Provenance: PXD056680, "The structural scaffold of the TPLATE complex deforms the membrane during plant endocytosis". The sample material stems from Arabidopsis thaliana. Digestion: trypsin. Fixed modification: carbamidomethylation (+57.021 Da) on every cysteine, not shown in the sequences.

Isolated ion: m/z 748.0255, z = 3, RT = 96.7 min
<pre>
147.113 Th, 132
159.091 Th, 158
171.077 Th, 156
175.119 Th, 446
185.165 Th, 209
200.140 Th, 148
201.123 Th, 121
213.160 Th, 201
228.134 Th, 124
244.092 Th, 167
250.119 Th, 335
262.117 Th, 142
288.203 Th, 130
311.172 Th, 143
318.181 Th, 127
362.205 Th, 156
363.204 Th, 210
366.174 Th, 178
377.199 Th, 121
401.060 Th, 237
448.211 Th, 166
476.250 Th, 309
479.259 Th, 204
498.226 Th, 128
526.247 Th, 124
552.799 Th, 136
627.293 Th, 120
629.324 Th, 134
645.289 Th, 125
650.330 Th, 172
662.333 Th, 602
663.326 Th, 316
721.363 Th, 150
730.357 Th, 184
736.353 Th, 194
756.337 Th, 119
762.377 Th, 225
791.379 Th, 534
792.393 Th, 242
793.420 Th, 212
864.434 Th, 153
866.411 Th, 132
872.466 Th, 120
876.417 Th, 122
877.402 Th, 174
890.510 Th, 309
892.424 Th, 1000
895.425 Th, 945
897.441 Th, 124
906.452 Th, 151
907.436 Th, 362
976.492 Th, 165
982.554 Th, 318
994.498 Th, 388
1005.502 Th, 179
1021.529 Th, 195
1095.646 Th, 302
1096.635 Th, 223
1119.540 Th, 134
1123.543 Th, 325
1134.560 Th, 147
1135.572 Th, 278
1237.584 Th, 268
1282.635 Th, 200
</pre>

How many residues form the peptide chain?
Peptide length = 19 residues.

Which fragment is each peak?
147.113 is y1; 362.205 is y3; 476.250 is y4; 662.333 is y5; 791.379 is y6; 892.424 is y7; 1005.502 is y8; 1119.540 is y9; 366.174 is b3; 479.259 is b4; 895.425 is b8; 448.211 is b8^2; 994.498 is b9; 1123.543 is b10; 1237.584 is b11; 645.289 is y5-NH3; 663.326 is b6-H2O; 762.377 is b7-H2O; 877.402 is b8-H2O; 976.492 is b9-H2O; 201.123 is a2; 200.140 is NI-CO internal; 228.134 is NI internal; 244.092 is EN internal; 159.091 is imm W

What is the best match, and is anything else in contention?
1. IDHLDSVDVENITEWNNTK (99%)